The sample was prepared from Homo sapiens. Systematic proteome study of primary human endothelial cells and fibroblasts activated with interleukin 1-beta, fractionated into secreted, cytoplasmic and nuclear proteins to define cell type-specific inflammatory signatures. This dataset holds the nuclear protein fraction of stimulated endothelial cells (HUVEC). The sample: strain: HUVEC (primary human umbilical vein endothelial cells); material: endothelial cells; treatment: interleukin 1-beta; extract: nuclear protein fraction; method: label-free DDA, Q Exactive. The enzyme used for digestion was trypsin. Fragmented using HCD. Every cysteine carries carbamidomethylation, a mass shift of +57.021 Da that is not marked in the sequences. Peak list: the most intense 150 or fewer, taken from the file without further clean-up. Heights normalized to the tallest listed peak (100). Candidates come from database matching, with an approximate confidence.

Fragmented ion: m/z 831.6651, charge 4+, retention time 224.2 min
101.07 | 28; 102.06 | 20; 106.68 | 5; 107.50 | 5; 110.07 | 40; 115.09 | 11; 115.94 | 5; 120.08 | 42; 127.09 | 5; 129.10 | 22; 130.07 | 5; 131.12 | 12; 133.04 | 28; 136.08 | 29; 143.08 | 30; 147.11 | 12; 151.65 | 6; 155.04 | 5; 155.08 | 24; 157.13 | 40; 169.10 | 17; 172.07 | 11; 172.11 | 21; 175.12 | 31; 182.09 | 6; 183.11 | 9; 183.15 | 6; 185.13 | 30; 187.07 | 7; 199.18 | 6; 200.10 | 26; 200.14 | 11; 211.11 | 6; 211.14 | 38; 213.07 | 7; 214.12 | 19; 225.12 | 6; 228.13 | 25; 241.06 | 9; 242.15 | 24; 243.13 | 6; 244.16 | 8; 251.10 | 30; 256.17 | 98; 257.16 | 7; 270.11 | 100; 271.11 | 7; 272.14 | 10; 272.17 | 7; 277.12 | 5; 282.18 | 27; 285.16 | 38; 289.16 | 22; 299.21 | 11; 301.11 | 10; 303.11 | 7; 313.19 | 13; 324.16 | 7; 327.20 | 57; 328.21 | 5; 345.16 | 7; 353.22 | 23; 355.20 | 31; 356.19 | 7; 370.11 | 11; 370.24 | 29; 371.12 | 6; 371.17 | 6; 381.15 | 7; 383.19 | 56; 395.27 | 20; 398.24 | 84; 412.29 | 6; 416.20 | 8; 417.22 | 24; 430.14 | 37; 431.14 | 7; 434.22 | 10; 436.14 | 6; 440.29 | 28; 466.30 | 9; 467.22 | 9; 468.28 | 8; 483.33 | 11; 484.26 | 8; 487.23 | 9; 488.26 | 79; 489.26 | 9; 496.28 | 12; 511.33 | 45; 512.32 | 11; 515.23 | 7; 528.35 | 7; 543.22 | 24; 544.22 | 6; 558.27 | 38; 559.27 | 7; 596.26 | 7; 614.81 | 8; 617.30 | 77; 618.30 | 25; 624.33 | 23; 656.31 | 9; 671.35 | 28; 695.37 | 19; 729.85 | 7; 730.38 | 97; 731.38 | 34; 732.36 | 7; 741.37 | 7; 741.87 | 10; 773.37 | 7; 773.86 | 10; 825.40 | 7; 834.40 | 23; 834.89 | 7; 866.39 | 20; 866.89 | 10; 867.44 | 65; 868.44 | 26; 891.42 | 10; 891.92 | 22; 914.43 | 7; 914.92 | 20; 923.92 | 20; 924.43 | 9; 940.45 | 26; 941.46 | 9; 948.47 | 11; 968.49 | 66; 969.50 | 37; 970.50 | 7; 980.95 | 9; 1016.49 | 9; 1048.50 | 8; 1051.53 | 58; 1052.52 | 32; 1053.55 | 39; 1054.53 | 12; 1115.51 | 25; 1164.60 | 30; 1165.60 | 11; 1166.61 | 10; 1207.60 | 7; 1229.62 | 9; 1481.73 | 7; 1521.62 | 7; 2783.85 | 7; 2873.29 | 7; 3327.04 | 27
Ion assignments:
m/z 175.12: y1 +R
m/z 289.16: y2 +N
m/z 417.22: y3 +Q
m/z 488.26: y4 +A
m/z 617.30: y5 +E
m/z 730.38: y6 +L
m/z 867.44: y7 +H
m/z 434.22: y7^2
m/z 968.49: y8 +T
m/z 1115.51: y9 +M(+15.99)
m/z 558.27: y9^2
m/z 614.81: y10^2 +L
m/z 729.85: y12^2 +TE
m/z 773.37: y13^2 +S
m/z 866.39: y15^2 +GE
m/z 143.08: b2 +AA
m/z 256.17: b3 +L
m/z 327.20: b4 +A
m/z 398.24: b5 +A
m/z 511.33: b6 +L
m/z 671.35: b7 +C
m/z 940.45: b10 +PGD
m/z 1053.55: b11 +L
m/z 272.14: y2-17
m/z 1051.53: y9-64
m/z 1164.60: y10-64
m/z 1481.73: y13-64
m/z 741.37: y13-64^2
m/z 834.40: y15-64^2
m/z 914.43: y16-18^2
m/z 914.92: y16-17^2
m/z 115.09: a2
m/z 299.21: a4
m/z 370.24: a5
m/z 483.33: a6
m/z 127.09: int PG-28
m/z 155.08: int PG
m/z 157.13: int AL-28
m/z 172.07: int NG
m/z 172.11: int QA-28
m/z 185.13: int AL
m/z 187.07: int GE
m/z 200.10: int QA
m/z 200.14: int IN-28
m/z 225.12: int EL-18
m/z 228.13: int IN
m/z 242.15: int IQ
m/z 243.13: int EL
m/z 270.11: int PGD
m/z 285.16: int ING
m/z 301.11: int NGE
m/z 313.19: int IQA
m/z 345.16: int ALC
m/z 356.19: int AING
m/z 371.17: int LCP
m/z 383.19: int PGDL
m/z 416.20: int AALC
m/z 430.14: int CPGD
m/z 496.28: int PGDLI
m/z 624.33: int PGDLIQ
m/z 101.07: Imm-Q
m/z 102.06: Imm-E
m/z 110.07: Imm-H
m/z 133.04: Imm-C(cam)
m/z 271.11: int PGD+i
m/z 328.21: b4+i
m/z 431.14: int CPGD+i
m/z 489.26: y4+i
m/z 618.30: y5+i
m/z 731.38: y6+i
m/z 741.87: y13-64^2+i
m/z 834.89: y15-64^2+i
m/z 866.89: y15^2+i
m/z 868.44: y7+i
m/z 969.50: y8+i
m/z 970.50: y8+2i
m/z 1165.60: y10-64+i
m/z 1166.61: y10-64+2i
Sequence: AALAALCPGDLIQAINGESTELM(+15.99)THLEAQNR (very high, 99%)
Elemental formula: C139H231N41O49S2; Calculated monoisotopic mass: 3322.6286 Da; Species: Homo sapiens; Precursor neutral mass: 3322.631 Da